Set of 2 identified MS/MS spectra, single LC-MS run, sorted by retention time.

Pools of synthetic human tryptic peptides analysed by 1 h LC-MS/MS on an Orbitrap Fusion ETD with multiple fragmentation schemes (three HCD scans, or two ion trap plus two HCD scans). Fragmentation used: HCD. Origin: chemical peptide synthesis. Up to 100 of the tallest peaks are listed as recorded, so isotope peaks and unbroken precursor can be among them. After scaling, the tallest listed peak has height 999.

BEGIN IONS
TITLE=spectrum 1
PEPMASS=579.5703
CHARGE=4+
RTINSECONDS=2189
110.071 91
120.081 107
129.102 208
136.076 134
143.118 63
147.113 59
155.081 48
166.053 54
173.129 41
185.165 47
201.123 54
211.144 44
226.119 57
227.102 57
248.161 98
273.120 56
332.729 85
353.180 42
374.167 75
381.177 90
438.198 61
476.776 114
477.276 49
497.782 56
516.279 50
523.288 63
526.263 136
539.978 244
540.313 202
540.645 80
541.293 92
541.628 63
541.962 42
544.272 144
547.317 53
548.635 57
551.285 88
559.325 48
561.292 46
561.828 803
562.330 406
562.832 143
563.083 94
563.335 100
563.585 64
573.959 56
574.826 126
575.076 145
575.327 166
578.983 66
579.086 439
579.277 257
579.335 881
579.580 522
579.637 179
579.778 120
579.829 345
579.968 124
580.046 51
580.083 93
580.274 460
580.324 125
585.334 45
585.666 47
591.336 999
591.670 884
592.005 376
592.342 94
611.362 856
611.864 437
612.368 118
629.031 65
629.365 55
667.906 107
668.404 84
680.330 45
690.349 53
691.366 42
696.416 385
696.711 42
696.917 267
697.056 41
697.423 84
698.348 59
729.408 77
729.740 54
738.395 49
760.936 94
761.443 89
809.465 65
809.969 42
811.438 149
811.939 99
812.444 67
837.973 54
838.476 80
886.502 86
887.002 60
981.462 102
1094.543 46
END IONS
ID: SGQTGLPGPEGIVGIPGQRGRPGK
Match confidence: 99%
Other contenders: none close
Formula: C99H167N33O31
Precursor mass error: +0.7 ppm
Share of listed intensity explained: 58%
Order not shown by the fragments: S1-Q3, G14-I15, P16-G23
Peaks accounted for: 147.113 y1, 476.776 y9(2+), 561.828 y11(2+), 611.362 y12(2+), 667.906 y13(2+), 696.416 y14(2+), 760.936 y15(2+), 809.465 y16(2+), 539.978 y16(3+), 837.973 y17(2+), 886.502 y18(2+), 591.336 y18(3+), 629.031 y19(3+), 273.120 b3, 374.167 b4, 544.272 b6, 698.348 b8, 981.462 b11, 1094.543 b12, 129.102 y1-H2O, 526.263 b6-H2O, 680.330 b8-H2O, 516.279 a6, 155.081 int. PG, 211.144 int. LP, 227.102 int. PE, 381.177 int. PGPE, 438.198 int. PGPEG, 551.285 int. PGPEGI, 477.276 y9(2+)+i, 540.313 y16(3+)+i, 540.645 y16(3+)+2i, 562.330 y11(2+)+i, 562.832 y11(2+)+2i, 563.335 y11(2+)+3i, 591.670 y18(3+)+i, 592.005 y18(3+)+2i, 592.342 y18(3+)+3i, 611.864 y12(2+)+i, 612.368 y12(2+)+2i, 629.365 y19(3+)+i, 668.404 y13(2+)+i, 696.917 y14(2+)+i, 697.423 y14(2+)+2i, 761.443 y15(2+)+i, 809.969 y16(2+)+i, 838.476 y17(2+)+i, 887.002 y18(2+)+i

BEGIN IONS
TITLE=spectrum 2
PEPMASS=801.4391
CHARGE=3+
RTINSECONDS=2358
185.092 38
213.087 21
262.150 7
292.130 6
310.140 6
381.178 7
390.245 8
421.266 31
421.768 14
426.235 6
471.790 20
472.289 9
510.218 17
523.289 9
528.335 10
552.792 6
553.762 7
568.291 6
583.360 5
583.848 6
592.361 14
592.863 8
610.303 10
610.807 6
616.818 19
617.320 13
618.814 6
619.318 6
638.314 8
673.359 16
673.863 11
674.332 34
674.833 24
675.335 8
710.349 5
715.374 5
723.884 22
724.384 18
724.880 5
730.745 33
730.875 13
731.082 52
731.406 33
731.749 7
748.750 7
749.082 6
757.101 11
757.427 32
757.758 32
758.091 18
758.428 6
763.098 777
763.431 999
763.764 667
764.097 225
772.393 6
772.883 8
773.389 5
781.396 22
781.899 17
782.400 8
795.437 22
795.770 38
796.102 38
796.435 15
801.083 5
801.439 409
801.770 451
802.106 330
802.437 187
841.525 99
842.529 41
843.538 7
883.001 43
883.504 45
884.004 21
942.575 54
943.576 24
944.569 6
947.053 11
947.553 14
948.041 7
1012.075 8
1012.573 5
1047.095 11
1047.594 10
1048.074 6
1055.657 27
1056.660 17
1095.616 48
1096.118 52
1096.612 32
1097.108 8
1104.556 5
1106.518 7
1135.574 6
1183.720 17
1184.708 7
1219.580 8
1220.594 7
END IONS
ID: DPPAEKPGEAGGLQITPQLLKSR
Match confidence: 90%
Other contenders: none close
Formula: C105H176N30O34
Precursor mass error: -0.4 ppm
Share of listed intensity explained: 94%
Order not shown by the fragments: P7-G12, P17-L20, S22-R23
Peaks accounted for: 262.150 y2, 390.245 y3, 841.525 y7, 421.266 y7(2+), 942.575 y8, 471.790 y8(2+), 1055.657 y9, 528.335 y9(2+), 1183.720 y10, 592.361 y10(2+), 883.001 y17(2+), 947.053 y18(2+), 1047.095 y20(2+), 1095.616 y21(2+), 730.745 y21(3+), 763.098 y22(3+), 213.087 b2, 310.140 b3, 381.178 b4, 510.218 b5, 638.314 b6, 1106.518 b12, 553.762 b12(2+), 610.303 b13(2+), 674.332 b14(2+), 730.875 b15(2+), 781.396 b16(2+), 583.360 y10-H2O(2+), 583.848 y10-NH3(2+), 292.130 b3-H2O, 772.393 b16-H2O(2+), 772.883 b16-NH3(2+), 185.092 a2, 795.437 precursor-H2O(3+), 795.770 precursor-NH3(3+), 801.439 precursor(3+), 426.235 int. PAEK, 523.289 int. PPAEK, 421.768 y7(2+)+i, 472.289 y8(2+)+i, 592.863 y10(2+)+i, 610.807 b13(2+)+i, 674.833 b14(2+)+i, 675.335 b14(2+)+2i, 731.082 y21(3+)+i, 763.431 y22(3+)+i, 763.764 y22(3+)+2i, 764.097 y22(3+)+3i, 773.389 b16-NH3(2+)+i, 781.899 b16(2+)+i, 782.400 b16(2+)+2i, 796.102 precursor-NH3(3+)+i, 796.435 precursor-NH3(3+)+2i, 801.770 precursor(3+)+i, 802.106 precursor(3+)+2i, 802.437 precursor(3+)+3i, 842.529 y7+i, 843.538 y7+2i, 883.504 y17(2+)+i, 884.004 y17(2+)+2i, 943.576 y8+i, 947.553 y18(2+)+i, 1047.594 y20(2+)+i, 1056.660 y9+i, 1096.118 y21(2+)+i, 1096.612 y21(2+)+2i, 1097.108 y21(2+)+3i